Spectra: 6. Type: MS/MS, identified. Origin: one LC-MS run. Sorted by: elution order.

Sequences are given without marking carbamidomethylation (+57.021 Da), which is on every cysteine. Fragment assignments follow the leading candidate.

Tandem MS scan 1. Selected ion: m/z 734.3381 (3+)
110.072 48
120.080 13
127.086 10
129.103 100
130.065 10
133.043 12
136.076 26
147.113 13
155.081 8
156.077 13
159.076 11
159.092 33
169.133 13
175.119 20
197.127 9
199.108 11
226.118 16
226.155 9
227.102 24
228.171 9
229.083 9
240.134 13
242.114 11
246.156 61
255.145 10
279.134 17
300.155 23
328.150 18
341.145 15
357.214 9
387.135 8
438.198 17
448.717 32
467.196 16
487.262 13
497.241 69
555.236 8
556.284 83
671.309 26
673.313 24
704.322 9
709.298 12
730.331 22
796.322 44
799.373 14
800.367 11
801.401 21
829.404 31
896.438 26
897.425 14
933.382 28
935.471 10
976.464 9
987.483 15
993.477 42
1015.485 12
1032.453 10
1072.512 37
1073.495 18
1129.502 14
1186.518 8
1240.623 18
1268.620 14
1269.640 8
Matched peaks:
110.072  Imm-H
127.086  b2-17^2
133.043  Imm-C(cam)
159.092  Imm-W
175.119  y1
246.156  y2
328.150  b6-18^2
467.196  y8^2
673.313  b6
709.298  y6
730.331  b7
796.322  y7
801.401  a8
829.404  b8
933.382  y8
987.483  a9
1015.485  b9
1032.453  y9
1072.512  b10
1129.502  y10
1186.518  y11
1240.623  a12
1268.620  b12
ID: RLCGADGVWGPVHSSCTDAR
How sure: secure
Alternative assignments: none

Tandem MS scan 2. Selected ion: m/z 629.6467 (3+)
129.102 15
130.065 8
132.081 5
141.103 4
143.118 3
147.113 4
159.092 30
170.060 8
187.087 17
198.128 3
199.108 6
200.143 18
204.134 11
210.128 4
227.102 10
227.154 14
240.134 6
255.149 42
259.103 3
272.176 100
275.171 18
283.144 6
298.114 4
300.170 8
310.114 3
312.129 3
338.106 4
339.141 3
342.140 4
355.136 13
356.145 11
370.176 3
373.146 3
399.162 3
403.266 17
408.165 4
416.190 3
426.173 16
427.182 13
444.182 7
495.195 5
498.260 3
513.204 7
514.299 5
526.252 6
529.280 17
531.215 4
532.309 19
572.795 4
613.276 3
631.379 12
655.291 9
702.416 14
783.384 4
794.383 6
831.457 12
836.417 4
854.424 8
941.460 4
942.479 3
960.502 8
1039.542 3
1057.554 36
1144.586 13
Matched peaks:
129.102  y1-18
147.113  y1
159.092  Imm-W
199.108  internal-PE-28
204.134  y2
227.102  internal-PE
259.103  internal-SGGG
272.176  a2
275.171  y3
300.170  b2
356.145  internal-PEE
403.266  y4
427.182  internal-PEEA
514.299  y5-18
526.252  internal-PEEAV
529.280  y10^2
532.309  y5
572.795  y11^2
631.379  y6
655.291  internal-PEEAVE
702.416  y7
794.383  y18^2
831.457  y8
960.502  y9
1039.542  y10-18
1057.554  y10
1144.586  y11
ID: WISGGGGGASPEEAVEKAGK
How sure: secure
Alternative assignments: none

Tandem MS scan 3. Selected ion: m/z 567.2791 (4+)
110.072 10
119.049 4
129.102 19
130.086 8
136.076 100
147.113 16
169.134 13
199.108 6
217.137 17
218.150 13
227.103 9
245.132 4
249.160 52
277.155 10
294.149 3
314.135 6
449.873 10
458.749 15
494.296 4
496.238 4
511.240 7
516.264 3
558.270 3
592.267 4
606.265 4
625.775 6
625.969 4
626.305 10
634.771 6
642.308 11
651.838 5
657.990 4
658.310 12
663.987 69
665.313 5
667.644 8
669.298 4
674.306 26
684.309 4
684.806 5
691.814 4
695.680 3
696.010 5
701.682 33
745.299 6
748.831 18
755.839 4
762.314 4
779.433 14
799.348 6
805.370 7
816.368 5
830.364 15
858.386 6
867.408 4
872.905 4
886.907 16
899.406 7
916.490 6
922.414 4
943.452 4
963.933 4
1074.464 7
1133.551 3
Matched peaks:
110.072  Imm-H
129.102  y1-18
130.086  y1-17
136.076  Imm-Y
147.113  y1
218.150  y2
249.160  a2
277.155  b2
458.749  y8^2
494.296  y4
516.264  y9^2
558.270  y10-17^2
625.969  y17^3
651.838  y12^2
663.987  y18^3
701.682  y19^3
779.433  y7
816.368  y15-17^2
886.907  b16^2
916.490  y8
1133.551  precursor^2
ID: YLNARGCEGITDHGVEYLAK
How sure: secure
Alternative assignments: none

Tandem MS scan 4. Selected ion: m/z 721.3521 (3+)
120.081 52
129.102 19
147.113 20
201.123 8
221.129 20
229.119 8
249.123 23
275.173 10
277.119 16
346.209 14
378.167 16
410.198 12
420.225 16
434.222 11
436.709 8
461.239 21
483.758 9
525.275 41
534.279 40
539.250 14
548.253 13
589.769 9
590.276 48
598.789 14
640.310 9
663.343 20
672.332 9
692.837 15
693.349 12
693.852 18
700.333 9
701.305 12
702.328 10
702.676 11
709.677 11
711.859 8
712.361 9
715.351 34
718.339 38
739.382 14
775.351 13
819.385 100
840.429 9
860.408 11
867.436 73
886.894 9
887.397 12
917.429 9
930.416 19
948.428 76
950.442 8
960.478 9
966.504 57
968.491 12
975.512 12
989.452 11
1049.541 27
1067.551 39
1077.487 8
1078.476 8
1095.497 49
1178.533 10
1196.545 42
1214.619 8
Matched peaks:
120.081  Imm-F
129.102  y1-18
147.113  y1
201.123  internal-VT
221.129  internal-TF-28
249.123  internal-TF
275.173  y2
277.119  internal-FE
346.209  y3
378.167  internal-TFE
410.198  y7^2
434.222  b9^2
461.239  y4
483.758  b10^2
525.275  b11-18^2
534.279  b11^2
539.250  y9-18^2
548.253  y9^2
589.769  y10-18^2
590.276  y5
663.343  b7
672.332  b13^2
700.333  y6-18
701.305  y6-17
715.351  precursor-18^3
718.339  y6
819.385  y7
860.408  y15^2
867.436  b9
930.416  y8-18
948.428  y8
966.504  b10
1049.541  b11-18
1067.551  b11
1077.487  y9-18
1078.476  y9-17
1095.497  y9
1178.533  y10-18
1196.545  y10
1214.619  b12
ID: AGVSKGYGFVTFETQEDAQK
How sure: secure
Alternative assignments: none

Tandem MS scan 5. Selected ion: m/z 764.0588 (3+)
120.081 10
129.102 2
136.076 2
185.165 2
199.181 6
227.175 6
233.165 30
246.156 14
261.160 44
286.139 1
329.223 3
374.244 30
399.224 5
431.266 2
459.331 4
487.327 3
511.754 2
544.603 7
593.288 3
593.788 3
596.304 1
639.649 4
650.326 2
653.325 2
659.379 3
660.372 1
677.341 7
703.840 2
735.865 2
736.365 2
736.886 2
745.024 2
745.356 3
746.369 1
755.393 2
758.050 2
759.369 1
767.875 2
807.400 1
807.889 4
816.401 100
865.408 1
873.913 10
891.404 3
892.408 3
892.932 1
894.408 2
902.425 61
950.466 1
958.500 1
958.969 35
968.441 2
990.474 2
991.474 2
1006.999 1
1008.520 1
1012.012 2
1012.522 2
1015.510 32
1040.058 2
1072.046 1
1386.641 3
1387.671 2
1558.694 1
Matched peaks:
120.081  Imm-F
199.181  internal-LL-28
227.175  internal-LL
233.165  a2
246.156  y2
261.160  b2
286.139  internal-LGD
374.244  b3
399.224  internal-LLGD
459.331  a4
487.327  b4
596.304  y10^2
639.649  y17^3
653.325  y11^2
659.379  b6
677.341  y18^3
703.840  y12^2
758.050  precursor-18^3
767.875  y13^2
807.400  y14-18^2
807.889  y14-17^2
816.401  y14^2
865.408  y15-17^2
873.913  y15^2
902.425  y16^2
958.969  y17^2
1006.999  y18-17^2
1015.510  y18^2
1072.046  y19^2
ID: FLLLGDPQTNNCSLSIRDAR
How sure: secure
Alternative assignments: none

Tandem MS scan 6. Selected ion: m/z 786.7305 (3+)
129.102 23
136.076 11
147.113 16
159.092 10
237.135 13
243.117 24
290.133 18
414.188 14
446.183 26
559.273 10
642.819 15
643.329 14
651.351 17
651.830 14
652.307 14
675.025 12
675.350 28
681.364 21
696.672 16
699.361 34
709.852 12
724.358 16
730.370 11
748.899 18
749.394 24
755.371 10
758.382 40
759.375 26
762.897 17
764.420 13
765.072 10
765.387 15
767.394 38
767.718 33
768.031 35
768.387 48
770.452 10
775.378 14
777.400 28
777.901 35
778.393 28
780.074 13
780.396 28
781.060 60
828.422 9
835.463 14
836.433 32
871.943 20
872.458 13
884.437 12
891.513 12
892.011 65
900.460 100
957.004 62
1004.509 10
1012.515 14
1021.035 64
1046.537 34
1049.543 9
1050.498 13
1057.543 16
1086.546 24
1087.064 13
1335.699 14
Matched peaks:
136.076  Imm-Y
159.092  Imm-W
290.133  a2
446.183  b3
559.273  b4
681.364  y12^2
762.897  y13^2
781.060  precursor-17^3
836.433  y14^2
871.943  y15^2
900.460  y16^2
957.004  y17^2
1012.515  y18-17^2
1021.035  y18^2
1086.546  y19^2
ID: WMQLGAFYPLPRNHNGPGFR
How sure: probable
Alternative assignments: none

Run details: Conditions of this sample: run type: standard. Fragmentation | HCD. The peptides are synthetic standards.